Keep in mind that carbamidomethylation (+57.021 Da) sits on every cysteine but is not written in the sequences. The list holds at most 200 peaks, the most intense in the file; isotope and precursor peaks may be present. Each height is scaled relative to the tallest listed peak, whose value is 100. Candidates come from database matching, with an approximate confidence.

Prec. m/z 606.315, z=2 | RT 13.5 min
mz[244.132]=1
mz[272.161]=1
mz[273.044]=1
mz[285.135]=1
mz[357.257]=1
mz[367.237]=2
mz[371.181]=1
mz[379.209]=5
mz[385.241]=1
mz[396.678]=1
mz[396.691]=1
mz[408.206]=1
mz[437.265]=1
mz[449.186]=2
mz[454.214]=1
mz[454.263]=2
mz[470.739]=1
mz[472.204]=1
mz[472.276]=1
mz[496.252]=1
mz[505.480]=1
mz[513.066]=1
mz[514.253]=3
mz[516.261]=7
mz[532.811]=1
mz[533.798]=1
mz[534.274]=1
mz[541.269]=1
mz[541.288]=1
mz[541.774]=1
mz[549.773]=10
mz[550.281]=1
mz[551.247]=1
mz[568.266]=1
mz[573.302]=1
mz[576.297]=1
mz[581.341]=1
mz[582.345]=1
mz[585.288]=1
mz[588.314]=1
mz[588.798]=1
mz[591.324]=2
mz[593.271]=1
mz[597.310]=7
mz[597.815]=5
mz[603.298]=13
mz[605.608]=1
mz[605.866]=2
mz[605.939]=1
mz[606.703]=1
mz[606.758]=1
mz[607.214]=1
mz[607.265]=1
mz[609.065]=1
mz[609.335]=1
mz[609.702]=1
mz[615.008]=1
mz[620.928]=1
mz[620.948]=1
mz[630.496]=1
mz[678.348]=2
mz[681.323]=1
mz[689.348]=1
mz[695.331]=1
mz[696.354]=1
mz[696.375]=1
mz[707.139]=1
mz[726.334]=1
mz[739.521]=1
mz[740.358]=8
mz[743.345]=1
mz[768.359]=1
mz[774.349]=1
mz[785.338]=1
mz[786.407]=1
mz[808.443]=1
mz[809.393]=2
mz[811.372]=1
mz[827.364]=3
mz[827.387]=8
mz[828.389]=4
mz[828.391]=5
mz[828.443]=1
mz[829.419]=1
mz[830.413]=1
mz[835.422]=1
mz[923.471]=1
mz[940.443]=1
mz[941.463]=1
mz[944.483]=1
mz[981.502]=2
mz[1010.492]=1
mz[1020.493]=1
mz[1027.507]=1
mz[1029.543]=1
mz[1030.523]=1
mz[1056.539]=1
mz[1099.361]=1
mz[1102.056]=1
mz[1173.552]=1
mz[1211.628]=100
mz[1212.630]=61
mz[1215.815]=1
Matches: {"IASISHSHFGR": "99%"}
Molecular formula: C53H82N18O15
Calculated monoisotopic mass: 1210.6207 Da
Explained intensity: 82%
Bonds covered: 8 of 10
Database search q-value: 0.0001
Protein match: Peptidoglycan glycosyltransferase MrdB (rodA, A0A0H3C9W3)
Protein positions: 304-314
Measured neutral mass: 1210.615 Da
Residues the ladder does not order: F9-R11
Fragment assignments: b3 272.161; b4-H2O 367.237; y3 379.209; b4 385.241; b8-H2O²⁺ 408.206; int. SHSH 449.186; b5-H2O 454.263; y8²⁺ 470.739; b5 472.276; y9²⁺ 514.253; y4 516.261; y10-NH3²⁺ 541.269; y10-NH3²⁺ iso1 541.774; y10²⁺ 549.773; a6 581.341; y5-H2O 585.288; b6-H2O 591.324; prec-H2O²⁺ 597.310; prec-H2O²⁺ iso1 597.815; y5 603.298; b6 609.335; b7-H2O 678.348; b7 696.375; y6 740.358; y7-H2O 809.393; y7 827.387; y7 iso1 828.389; y7 iso1 828.391; y9-NH3 1010.492; y9 1027.507; prec 1211.628; prec iso1 1212.630

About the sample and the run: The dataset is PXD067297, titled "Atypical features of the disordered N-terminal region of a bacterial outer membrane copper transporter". Taxon: Caulobacter vibrioides NA1000. Recorded for this sample: strain: NA1000; medium: PYE. The peptides result from digestion with trypsin. Which instrument? timsTOF Pro.